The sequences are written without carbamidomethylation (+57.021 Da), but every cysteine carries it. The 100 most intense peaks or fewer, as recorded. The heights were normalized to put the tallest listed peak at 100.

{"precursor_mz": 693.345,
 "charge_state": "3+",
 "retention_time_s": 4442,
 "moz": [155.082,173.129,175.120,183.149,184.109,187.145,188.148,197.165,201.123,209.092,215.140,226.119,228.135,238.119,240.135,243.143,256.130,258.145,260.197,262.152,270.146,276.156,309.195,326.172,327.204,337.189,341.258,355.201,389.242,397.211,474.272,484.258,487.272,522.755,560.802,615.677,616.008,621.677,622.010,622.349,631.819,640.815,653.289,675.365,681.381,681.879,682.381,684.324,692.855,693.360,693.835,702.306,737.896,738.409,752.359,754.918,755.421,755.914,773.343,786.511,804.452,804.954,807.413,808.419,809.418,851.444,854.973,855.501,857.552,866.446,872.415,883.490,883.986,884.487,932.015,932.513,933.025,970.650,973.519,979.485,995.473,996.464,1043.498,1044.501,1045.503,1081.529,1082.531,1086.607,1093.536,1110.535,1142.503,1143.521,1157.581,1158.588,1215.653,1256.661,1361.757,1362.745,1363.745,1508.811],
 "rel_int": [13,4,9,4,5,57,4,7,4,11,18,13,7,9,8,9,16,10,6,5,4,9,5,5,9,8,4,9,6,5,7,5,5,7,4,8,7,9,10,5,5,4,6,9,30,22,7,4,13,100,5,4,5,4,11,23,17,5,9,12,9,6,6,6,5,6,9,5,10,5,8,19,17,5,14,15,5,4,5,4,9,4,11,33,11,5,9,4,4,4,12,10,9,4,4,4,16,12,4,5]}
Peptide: NKEDSQAVINNIVNDYNK (prob. 90%)
Modifications: none
Molecular formula: C87H140N26O33
Calculated mass: 2077.0076 Da
Intensity explained: 7%
Cleavages seen: 8 of 17
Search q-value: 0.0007
Stretches of unproven order: N1-K2, E3-Q6, N11-I12, N14-K18
Peak annotations: 226.12: b2-NH3, 752.36: y6, 773.34: b7, 243.14: b2, 872.42: b8, 653.29: y5, 1081.53: b10-H2O, 1093.54: y9, 702.31: b6, 979.49: y8

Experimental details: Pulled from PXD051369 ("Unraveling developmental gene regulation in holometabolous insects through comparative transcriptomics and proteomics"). This one is from Bombyx mori. Sample details: material: whole animal; time: pupa, day 3 post-pupation; stage: pupa. Enzyme: trypsin. MS instrument: Orbitrap Exploris 480 | fragmentation: HCD.